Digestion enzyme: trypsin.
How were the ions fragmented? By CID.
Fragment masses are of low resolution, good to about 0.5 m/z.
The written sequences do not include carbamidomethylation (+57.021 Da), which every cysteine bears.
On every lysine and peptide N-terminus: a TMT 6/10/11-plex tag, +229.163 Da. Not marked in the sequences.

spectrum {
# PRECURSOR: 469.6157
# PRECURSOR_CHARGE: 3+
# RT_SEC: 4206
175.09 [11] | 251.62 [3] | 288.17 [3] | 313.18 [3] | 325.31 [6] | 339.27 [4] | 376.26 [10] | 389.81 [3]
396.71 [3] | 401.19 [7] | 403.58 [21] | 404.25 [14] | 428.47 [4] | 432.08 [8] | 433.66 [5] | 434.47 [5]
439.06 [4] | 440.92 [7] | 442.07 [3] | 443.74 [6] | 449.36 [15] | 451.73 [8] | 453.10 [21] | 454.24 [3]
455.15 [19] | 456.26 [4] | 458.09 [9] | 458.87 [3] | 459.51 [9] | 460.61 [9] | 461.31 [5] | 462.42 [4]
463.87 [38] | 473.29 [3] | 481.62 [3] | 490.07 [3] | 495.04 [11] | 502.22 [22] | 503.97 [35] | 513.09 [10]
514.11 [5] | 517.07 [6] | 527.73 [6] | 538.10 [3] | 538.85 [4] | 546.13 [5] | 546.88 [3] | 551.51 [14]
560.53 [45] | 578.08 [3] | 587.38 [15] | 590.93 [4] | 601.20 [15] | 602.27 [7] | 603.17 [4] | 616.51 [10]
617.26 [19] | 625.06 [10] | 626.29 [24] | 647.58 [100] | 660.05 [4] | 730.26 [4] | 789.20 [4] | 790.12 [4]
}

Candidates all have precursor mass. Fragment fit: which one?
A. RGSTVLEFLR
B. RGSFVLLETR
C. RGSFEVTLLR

It is C, RGSFEVTLLR. The b and y ions that match come to 8 for A, 7 for B and 15 for C.

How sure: 99%
Annotation: [(175.09, "y1 +R"), (288.17, "y2 +L"), (401.19, "y3 +L"), (601.20, "y5 +VT"), (730.26, "y6 +E"), (403.58, "b5 2+"), (453.10, "b6 2+ +V"), (503.97, "b7 2+ +T"), (560.53, "b8 2+ +L"), (617.26, "b9 2+ +L"), (551.51, "b8-H2O 2+"), (502.22, "y4 or a3"), (463.87, "p-H2O 3+"), (602.27, "y5 13C")]